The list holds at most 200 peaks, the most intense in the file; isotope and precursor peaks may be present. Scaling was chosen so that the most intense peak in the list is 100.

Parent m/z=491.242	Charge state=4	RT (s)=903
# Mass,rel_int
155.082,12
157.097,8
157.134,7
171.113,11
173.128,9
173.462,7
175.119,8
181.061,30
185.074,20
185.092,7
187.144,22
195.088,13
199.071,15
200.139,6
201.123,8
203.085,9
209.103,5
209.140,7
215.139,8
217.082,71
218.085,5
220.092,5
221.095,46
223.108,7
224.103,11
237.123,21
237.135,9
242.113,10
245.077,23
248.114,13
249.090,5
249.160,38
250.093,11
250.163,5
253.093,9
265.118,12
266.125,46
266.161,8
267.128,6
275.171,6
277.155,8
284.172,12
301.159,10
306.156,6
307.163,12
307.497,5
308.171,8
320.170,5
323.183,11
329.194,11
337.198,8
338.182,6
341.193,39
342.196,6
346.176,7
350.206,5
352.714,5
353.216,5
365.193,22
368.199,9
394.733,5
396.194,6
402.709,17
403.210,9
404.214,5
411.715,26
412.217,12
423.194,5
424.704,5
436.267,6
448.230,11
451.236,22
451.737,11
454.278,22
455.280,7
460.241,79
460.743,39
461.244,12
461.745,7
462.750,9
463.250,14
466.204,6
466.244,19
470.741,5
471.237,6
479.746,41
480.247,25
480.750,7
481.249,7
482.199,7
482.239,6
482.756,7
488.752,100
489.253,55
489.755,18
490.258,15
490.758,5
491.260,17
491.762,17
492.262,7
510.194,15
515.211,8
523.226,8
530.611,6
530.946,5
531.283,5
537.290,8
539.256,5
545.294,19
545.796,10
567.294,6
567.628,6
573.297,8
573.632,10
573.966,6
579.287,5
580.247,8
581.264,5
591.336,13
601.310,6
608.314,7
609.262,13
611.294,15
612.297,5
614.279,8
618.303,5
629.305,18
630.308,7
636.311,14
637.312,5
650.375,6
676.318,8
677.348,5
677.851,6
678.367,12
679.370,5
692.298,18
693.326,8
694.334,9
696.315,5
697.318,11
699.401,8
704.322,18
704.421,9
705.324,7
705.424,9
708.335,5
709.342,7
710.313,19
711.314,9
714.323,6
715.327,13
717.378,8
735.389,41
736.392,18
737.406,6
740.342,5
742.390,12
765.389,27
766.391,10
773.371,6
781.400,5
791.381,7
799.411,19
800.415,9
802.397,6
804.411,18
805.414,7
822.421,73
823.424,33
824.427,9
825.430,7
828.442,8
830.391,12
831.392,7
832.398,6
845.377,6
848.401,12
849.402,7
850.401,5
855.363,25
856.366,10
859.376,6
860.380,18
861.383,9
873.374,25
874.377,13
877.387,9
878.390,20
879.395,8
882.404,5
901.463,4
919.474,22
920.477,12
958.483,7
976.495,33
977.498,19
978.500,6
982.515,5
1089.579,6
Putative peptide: DEGAHVTYLGPSGSHIGHK
Probability: 99%
Modified residues: none
Elemental formula: C85H128N26O28
Calculated monoisotopic mass: 1960.9391 Da
Bond coverage: 15 of 18
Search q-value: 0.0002
Precursor neutral mass: 1960.939 Da
Ions assigned:
155.082 internal GP
157.097 internal PS-CO
171.113 internal LG
173.128 internal VT-CO
185.092 internal PS
195.088 internal GH
201.123 internal VT
209.103 internal AH
209.140 internal HV-CO
217.082 a2
218.085 a2 isotope
224.103 internal GPS-H2O
237.123 internal TY-CO
237.135 internal HV
242.113 internal GPS
245.077 b2
249.160 internal YL-CO
250.163 internal YL-CO isotope
265.118 internal TY
266.125 internal GAH
266.161 y2-H2O
267.128 internal GAH isotope
277.155 internal YL
284.172 y2
307.163 y9+++
307.497 y9+++ isotope
308.171 internal AHV
320.170 internal HVT-H2O
323.183 y3-H2O
338.182 internal HVT
341.193 y3
342.196 y3 isotope
365.193 internal GAHV
368.199 y7++
402.709 y8-H2O++
403.210 y8-H2O++ isotope
411.715 y8++
412.217 y8++ isotope
436.267 y4-H2O
451.236 y9-H2O++
451.737 y9-H2O++ isotope
454.278 y4
455.280 y4 isotope
460.241 y9++
460.743 y9++ isotope
461.244 y9++ 2nd isotope
461.745 y9++ 3rd isotope
466.204 internal PSGSH
479.746 y10-H2O++
480.247 y10-H2O++ isotope
480.750 y10-H2O++ 2nd isotope
481.249 y10-H2O++ 3rd isotope
482.199 a5
488.752 y10++
489.253 y10++ isotope
489.755 y10++ 2nd isotope
490.258 y10++ 3rd isotope
510.194 b5
530.611 y15+++
530.946 y15+++ isotope
531.283 y15+++ 2nd isotope
545.294 y11++
545.796 y11++ isotope
573.297 y17+++
573.632 y17+++ isotope
573.966 y17+++ 2nd isotope
579.287 internal PSGSHI
581.264 a6
591.336 y5
609.262 b6
677.348 y13++
677.851 y13++ isotope
678.367 y6
679.370 y6 isotope
692.298 b7-H2O
710.313 b7
711.314 b7 isotope
717.378 y7-H2O
735.389 y7
736.392 y7 isotope
804.411 y8-H2O
805.414 y8-H2O isotope
822.421 y8
823.424 y8 isotope
824.427 y8 2nd isotope
825.430 y8 3rd isotope
845.377 a8
855.363 b8-H2O
856.366 b8-H2O isotope
873.374 b8
874.377 b8 isotope
901.463 y9-H2O
919.474 y9
920.477 y9 isotope
958.483 y10-H2O
976.495 y10
977.498 y10 isotope
978.500 y10 2nd isotope
1089.579 y11

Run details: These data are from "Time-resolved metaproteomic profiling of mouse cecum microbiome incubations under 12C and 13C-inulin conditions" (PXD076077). Cecal microbial cells incubated anaerobically at 37 °C in 10-fold diluted Gifu medium with 4 g/l inulin or U-13C-inulin; proteins trypsin-digested; label-free DDA LC-MS/MS on Orbitrap Fusion. Proteolysis: trypsin. The mass spectrometer used was Orbitrap Fusion, with HCD as the fragmentation method.